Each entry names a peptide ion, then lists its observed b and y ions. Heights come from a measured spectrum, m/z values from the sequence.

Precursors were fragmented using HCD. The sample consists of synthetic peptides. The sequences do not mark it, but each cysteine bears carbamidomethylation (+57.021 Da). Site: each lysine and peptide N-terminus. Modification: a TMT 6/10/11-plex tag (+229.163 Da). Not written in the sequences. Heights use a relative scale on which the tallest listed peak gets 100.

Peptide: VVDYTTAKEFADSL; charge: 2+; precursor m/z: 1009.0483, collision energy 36
219.134 : 2.00 <y2> | 329.239 : 87.01 <b1> |
428.307 : 32.01 <b2> | 543.334 : 100.00 <b3> |
668.897 : 12.00 <b8++> | 706.397 : 14.00 <b4> |
733.419 : 26.00 <b9++> | 806.953 : 14.00 <b10++> |
807.445 : 29.00 <b5> | 842.472 : 9.00 <b11++> |
899.985 : 37.01 <b12++> | 908.493 : 8.00 <b6> |
943.501 : 5.00 <b13++> | 979.530 : 8.00 <b7> |
1038.567 : 10.00 <y7> | 1109.604 : 7.00 <y8> |
1210.652 : 6.00 <y9> | 1311.699 : 7.00 <y10> |
1336.788 : 1.00 <b8> | 1474.763 : 7.00 <y11> |
1589.790 : 4.00 <y12> | 1688.858 : 3.00 <y13>

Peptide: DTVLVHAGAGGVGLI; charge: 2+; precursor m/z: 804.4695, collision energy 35
132.102 : 2.00 <y1> | 245.186 : 2.00 <y2> |
302.207 : 1.00 <y3> | 345.197 : 6.00 <b1> |
401.276 : 1.00 <y4> | 446.245 : 5.00 <b2> |
483.285 : 30.00 <b7++> | 511.795 : 56.98 <b8++> |
545.313 : 18.01 <b3> | 547.314 : 34.01 <b9++> |
575.825 : 33.01 <b10++> | 604.335 : 100.00 <b11++> |
643.377 : 1.00 <y8> | 653.869 : 30.00 <b12++> |
658.397 : 48.00 <b4> | 682.380 : 66.99 <b13++> |
714.414 : 1.00 <y9> | 738.922 : 10.00 <b14++> |
757.466 : 72.02 <b5> | 851.473 : 4.00 <y10> |
894.525 : 16.00 <b6> | 965.562 : 5.00 <b7> |
1022.583 : 3.00 <b8> | 1093.620 : 1.00 <b9> |
1150.642 : 1.00 <b10> | 1207.663 : 1.00 <b11>

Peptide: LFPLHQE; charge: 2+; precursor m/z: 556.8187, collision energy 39
148.060 : 5.00 <y1> | 276.119 : 9.00 <y2> |
343.254 : 32.01 <b1> | 413.178 : 14.00 <y3> |
419.263 : 11.00 <b5++> | 483.292 : 9.00 <b6++> |
490.323 : 68.99 <b2> | 526.262 : 2.00 <y4> |
587.375 : 18.01 <b3> | 623.315 : 4.00 <y5> |
700.460 : 100.00 <b4> | 837.518 : 10.00 <b5>